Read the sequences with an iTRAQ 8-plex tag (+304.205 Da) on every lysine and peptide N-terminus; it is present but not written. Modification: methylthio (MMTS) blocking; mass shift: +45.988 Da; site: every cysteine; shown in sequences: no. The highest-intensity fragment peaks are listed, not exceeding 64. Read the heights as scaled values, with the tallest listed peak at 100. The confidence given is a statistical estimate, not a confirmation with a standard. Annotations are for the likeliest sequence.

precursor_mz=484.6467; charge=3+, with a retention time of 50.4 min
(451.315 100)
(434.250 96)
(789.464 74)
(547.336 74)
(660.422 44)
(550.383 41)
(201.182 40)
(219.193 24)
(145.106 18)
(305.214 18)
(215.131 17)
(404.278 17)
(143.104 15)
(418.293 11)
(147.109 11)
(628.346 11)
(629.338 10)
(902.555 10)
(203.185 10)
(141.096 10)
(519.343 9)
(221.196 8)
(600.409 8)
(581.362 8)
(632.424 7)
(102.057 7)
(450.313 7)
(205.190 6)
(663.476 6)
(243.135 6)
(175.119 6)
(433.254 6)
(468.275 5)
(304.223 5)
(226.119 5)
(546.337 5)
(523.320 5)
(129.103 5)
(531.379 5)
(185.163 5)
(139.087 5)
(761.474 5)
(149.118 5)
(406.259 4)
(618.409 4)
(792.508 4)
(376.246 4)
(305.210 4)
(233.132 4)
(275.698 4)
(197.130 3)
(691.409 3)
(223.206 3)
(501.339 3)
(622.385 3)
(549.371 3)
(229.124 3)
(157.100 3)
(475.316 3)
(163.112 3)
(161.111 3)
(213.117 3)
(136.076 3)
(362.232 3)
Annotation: 451.315 (y1 +K) | 550.383 (y2 +V) | 275.698 (y2(2+)) | 663.476 (y3 +I) | 792.508 (y4 +E) | 434.250 (b1 +E) | 547.336 (b2 +L) | 660.422 (b3 +L) | 789.464 (b4 +E) | 902.555 (b5 +I) | 501.339 (y6-NH3(2+)) | 406.259 (a1) | 519.343 (a2) | 632.424 (a3) | 305.210 (whole tag)
Matches:
* ELLEIVK 0.99
PTMs: only the fixed ones; Chemical formula: C53[13C]14H118N14[15N]2O18; Monoisotopic mass: 1450.9220 Da; Mass error: -2.6 ppm; Share of listed intensity explained: 56%; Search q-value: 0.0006; Protein's organism: Homo sapiens; Order not fixed by the main ion series: none

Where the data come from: The origin of the sample is Homo sapiens. The study examines how the proteome of the human lung adenocarcinoma cell line Calu-3 changes on SARS-CoV-2 infection. Infection was done with and without calpeptin, a cysteine protease inhibitor that acts on the viral protease Mpro and on host cathepsin L and calpain. Each sample was fractionated, apparently by cation exchange, and the fractions were analysed by LC-MS/MS. The proteins had been digested by trypsin. Acquisition was done on TripleTOF 5600.